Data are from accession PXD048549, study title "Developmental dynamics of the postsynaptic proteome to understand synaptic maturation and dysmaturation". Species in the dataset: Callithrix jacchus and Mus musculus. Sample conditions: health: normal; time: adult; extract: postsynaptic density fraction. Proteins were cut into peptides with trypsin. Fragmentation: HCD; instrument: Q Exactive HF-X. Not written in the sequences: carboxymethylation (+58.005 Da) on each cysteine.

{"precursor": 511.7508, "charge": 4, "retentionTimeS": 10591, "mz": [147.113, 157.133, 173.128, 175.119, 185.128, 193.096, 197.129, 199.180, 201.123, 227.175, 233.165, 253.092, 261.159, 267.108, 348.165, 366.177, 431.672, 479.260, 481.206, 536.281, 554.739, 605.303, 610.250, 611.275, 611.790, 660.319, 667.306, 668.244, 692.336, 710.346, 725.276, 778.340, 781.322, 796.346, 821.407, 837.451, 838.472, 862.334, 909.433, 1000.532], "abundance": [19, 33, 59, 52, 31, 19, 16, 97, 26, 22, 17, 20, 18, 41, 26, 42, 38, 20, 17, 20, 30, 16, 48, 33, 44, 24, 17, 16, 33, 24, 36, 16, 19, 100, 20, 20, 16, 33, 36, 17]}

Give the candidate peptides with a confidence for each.
#1 HEVIGSSLLFVHDHCHR - 99%

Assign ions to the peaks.
173.128 (int. SL-CO), 175.119 (y1), 199.180 (int. LL-CO), 201.123 (int. SL), 227.175 (int. LL), 233.165 (int. LF-CO), 253.092 (int. HD), 261.159 (int. LF), 267.108 (b2), 348.165 (b3-H2O), 366.177 (b3), 431.672 (y6++), 479.260 (b4), 481.206 (y7++), 536.281 (b5), 554.739 (y8++), 605.303 (b6-H2O), 610.250 (y4), 611.275 (y9++), 692.336 (b7-H2O), 710.346 (b7), 725.276 (y5), 862.334 (y6)

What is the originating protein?
Inositol-trisphosphate 3-kinase A (Itpka, Q8R071, Mus musculus), residues 391 to 407 (not unique: other genes encoding it, 2).

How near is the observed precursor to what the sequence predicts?
Since the calculated m/z is 511.7509, the error works out to -0.2 ppm.

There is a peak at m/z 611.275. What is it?
m/z 611.275 is assigned as y9++, that is, the last 9 residues (LFVHDHCHR), charge 2+.